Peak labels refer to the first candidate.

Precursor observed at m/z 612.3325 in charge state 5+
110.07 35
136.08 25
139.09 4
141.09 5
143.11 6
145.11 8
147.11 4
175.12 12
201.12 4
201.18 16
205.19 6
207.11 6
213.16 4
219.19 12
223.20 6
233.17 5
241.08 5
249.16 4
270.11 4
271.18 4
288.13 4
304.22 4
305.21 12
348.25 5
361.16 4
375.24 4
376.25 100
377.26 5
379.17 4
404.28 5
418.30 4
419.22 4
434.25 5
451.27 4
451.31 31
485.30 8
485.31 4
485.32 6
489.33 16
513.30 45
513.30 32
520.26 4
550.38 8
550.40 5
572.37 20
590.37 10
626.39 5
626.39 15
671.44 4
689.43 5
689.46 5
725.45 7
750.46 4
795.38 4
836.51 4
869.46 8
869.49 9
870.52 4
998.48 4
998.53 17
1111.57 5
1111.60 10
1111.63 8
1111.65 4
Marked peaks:
| m/z | ion |
|---|---|
| 451.31 | y1 |
| 550.38 | y2 |
| 750.46 | y4 |
| 1111.57 | y17(2+) |
| 376.25 | b1 |
| 489.33 | b2 |
| 590.37 | b3 |
| 689.46 | b4 |
| 836.51 | b5 |
| 572.37 | b3-H2O |
| 671.44 | b4-H2O |
| 348.25 | a1 |
| 201.12 | internal-TV |
| 110.07 | immonium H |
| 136.08 | immonium Y |
| 305.21 | cleaved tag |
Match: (itraq8)-AITVFSPDGHLFQVEYAQEAVK(itraq8) - 90%
Modifications: an iTRAQ 8-plex tag on the N-terminus and an iTRAQ 8-plex tag on K22
Monoisotopic mass: 3056.6432 Da
Precursor mass error: -5.6 ppm
Cleavages seen: 8 of 21
Stretches of unproven order: S6-Q18, E19-A20

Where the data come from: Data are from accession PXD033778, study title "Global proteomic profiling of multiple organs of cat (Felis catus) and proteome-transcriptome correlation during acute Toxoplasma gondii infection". The biological source of the sample is Felis catus. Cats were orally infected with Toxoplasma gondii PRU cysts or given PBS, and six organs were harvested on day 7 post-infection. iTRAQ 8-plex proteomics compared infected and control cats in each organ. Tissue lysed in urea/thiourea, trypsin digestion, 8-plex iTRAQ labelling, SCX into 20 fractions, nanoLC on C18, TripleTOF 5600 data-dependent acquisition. Sample conditions: time: 7 days post-infection. The proteins underwent trypsin digestion. Measured on TripleTOF 5600.